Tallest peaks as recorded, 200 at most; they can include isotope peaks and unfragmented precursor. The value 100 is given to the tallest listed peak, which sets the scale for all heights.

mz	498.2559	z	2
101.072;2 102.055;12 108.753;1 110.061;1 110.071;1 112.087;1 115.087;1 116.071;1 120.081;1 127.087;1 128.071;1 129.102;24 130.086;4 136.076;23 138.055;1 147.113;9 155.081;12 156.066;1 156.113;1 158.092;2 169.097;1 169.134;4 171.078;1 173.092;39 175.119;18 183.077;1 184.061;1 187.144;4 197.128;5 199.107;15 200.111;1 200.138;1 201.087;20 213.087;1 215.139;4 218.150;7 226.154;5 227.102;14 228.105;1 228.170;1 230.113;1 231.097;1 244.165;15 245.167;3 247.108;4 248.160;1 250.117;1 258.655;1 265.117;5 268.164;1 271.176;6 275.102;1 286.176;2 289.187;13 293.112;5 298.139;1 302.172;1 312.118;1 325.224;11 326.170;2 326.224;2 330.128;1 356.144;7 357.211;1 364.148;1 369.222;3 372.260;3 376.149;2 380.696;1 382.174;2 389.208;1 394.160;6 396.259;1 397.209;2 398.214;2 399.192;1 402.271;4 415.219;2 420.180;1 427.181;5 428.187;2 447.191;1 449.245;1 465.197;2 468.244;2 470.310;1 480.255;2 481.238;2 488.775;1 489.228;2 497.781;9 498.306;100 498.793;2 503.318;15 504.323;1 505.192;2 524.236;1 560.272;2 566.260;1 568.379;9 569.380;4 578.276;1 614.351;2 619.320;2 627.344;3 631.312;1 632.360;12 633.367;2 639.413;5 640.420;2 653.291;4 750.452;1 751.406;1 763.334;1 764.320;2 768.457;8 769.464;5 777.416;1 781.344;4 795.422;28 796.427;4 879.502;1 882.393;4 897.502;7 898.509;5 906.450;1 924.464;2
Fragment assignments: 147.11 y1 +K, 218.15 y2 +A, 289.19 y3 +A, 402.27 y4 +I, 503.32 y5 +T, 632.36 y6 +E, 795.42 y7 +Y, 924.46 y8 +Q[Deamidated], 201.09 b2 +AQ[Deamidated], 364.15 b3 +Y, 129.10 y1-H2O, 130.09 y1-NH3, 200.14 y2-H2O, 271.18 y3-H2O, 614.35 y6-H2O, 777.42 y7-H2O, 389.21 y7-H2O^2, 906.45 y8-H2O, 183.08 b2-H2O, 184.06 b2-NH3, 173.09 a2, 268.16 TIA-H2O internal, 286.18 TIA internal, 357.21 TIAA internal, 376.15 YET-H2O internal, 394.16 YET internal, 415.22 ETIA internal, 102.06 immonium E, 136.08 immonium Y, 504.32 y5 isotope, 633.37 y6 isotope, 796.43 y7 isotope
Match: AQ[Deamidated]YETIAAK [very strong, 99%]
Modifications: deamidation on Q2 | Formula: C44H70N10O16 | From protein: Desmin (Des, P31001) | Species: Mus musculus | Measured neutral mass: 994.497 Da

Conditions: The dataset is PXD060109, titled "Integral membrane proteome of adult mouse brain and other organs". Sampled organism(s): Mus musculus. Recorded for this sample: genotype: wild type; material: bladder; extract: integral membrane fraction (carbonate-extracted); time: adult. Protease used: trypsin.